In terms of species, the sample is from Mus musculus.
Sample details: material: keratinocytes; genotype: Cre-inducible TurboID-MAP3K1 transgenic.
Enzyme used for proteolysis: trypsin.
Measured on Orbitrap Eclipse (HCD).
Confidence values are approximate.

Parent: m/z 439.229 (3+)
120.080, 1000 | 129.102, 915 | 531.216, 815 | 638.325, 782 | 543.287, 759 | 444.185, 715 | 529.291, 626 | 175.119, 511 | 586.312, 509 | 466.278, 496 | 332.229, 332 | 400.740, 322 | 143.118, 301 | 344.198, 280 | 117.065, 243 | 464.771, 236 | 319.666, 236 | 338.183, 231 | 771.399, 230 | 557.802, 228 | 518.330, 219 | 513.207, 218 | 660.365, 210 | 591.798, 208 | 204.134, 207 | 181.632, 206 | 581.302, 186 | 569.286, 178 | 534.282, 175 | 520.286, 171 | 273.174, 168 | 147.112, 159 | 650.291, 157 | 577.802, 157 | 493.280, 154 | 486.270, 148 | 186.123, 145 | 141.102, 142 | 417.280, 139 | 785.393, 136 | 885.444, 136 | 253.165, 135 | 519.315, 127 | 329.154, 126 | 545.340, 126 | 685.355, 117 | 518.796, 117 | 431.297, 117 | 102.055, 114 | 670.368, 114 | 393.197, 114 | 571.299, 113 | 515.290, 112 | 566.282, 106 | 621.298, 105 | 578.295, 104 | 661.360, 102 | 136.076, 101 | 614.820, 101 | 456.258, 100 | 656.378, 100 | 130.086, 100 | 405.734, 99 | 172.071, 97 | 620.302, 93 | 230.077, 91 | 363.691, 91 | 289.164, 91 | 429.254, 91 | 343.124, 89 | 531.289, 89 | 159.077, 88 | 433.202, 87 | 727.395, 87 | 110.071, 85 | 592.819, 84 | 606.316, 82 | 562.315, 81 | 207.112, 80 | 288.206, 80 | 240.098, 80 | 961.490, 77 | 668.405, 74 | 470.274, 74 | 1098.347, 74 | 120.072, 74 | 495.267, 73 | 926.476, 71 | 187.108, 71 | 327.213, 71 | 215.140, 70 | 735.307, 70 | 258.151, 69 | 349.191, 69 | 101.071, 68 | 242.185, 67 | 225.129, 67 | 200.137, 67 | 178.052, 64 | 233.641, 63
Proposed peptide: (+57.02)-SNEQIREINR
Reliability: 35%
Fragment assignments:
101.071 → imm(Q)
102.055 → imm(E)
117.065 → a1
175.119 → y1
289.164 → y2
344.198 → y5²⁺
393.197 → b6²⁺
400.740 → y6²⁺
456.258 → y7-NH3²⁺
464.771 → y7²⁺
520.286 → y8-H2O²⁺
529.291 → y8²⁺
531.289 → y4
577.802 → y9-NH3²⁺
586.312 → y9²⁺
670.368 → y5-NH3
785.393 → b6